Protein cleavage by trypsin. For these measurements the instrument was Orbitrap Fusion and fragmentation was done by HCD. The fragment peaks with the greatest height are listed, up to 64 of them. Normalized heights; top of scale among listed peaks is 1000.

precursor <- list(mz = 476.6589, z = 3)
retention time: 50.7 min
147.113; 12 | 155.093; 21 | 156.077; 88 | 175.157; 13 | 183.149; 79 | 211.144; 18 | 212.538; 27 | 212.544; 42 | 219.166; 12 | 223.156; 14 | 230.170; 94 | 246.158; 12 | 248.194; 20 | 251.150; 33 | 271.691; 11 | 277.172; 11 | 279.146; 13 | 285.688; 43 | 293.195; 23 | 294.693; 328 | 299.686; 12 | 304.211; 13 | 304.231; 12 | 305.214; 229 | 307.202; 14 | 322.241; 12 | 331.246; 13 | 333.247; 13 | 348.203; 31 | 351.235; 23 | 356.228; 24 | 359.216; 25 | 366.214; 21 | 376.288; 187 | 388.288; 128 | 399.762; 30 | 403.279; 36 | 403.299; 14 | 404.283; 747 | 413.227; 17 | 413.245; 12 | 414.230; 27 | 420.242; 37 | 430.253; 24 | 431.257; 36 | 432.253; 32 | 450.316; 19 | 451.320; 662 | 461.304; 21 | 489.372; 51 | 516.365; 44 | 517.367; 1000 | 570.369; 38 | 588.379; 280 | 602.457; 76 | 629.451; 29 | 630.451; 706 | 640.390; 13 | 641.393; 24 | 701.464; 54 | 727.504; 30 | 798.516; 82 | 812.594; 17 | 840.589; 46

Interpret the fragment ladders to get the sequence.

The precursor appears at m/z 476.6589 with charge 3+; its neutral mass is 1426.955 Da.

Starting from water plus a proton (19.018), the y series reads from the C-terminus:
y1 451.320: +432.302 = K(+304.21)
y2 588.379: +137.059 = H
y3 701.464: +113.085 = L/I
y4 798.516: +97.052 = P
Taking the last y ion from MH+ leaves 629.45 = a gap of unknown composition

The b series goes from the N-terminus, and its starting value is a proton (1.007):
b1 404.283: +403.276 = V with the terminal +304.21
b2 517.367: +113.084 = L/I
b3 630.451: +113.084 = L/I
b4 727.504: +97.053 = P
b5 840.589: +113.085 = L/I
Mass difference, last b ion to MH+ minus H2O: 569.36 = a gap, perhaps H + K(+304.21)

Spectrum assigned to [TMTpro]-VLLPLHK[TMTpro] (calc. 1426.952 Da). These steps cannot tell L from I.

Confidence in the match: 99%
Peak labels:
int LP-CO	183.15
int LP	211.14
int LH-CO	223.16
int LH	251.15
y2^2	294.69
intact tag	305.21
int PLH	348.20
y3^2	351.24
a1	376.29
y4^2	399.76
b1	404.28
y1	451.32
a2	489.37
b2	517.37
y2-H2O	570.37
y2	588.38
a3	602.46
b3	630.45
y3	701.46
b4	727.50
y4	798.52
a5	812.59
b5	840.59